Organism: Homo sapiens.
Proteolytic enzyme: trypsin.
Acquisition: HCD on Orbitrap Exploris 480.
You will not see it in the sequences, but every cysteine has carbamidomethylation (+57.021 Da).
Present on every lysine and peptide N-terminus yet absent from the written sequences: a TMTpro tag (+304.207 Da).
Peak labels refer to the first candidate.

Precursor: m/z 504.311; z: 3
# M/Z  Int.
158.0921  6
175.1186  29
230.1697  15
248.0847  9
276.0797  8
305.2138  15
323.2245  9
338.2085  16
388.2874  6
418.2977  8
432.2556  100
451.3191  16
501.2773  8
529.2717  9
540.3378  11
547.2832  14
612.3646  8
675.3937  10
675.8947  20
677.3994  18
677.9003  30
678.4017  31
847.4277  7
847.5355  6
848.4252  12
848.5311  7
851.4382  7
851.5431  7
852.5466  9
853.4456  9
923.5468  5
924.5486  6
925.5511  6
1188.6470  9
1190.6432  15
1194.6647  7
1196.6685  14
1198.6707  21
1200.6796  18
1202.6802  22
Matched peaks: 175.1186 y(1), 432.2556 y(4), 547.2832 y(5), 418.2977 b(1), 540.3378 b(4)^2, 612.3646 b(6)^2, 158.0921 y(1)-NH3, 529.2717 y(5)-H2O, 305.2138 whole tag
Best match: LNKDGSLR, 0.99
Mods: only the fixed ones
Formula: C53[13C]14H117N15[15N]4O19
Cleavages seen: 5 of 7
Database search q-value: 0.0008
Organism: Homo sapiens
Order not fixed by the main ion series: N2-K3, G5-S6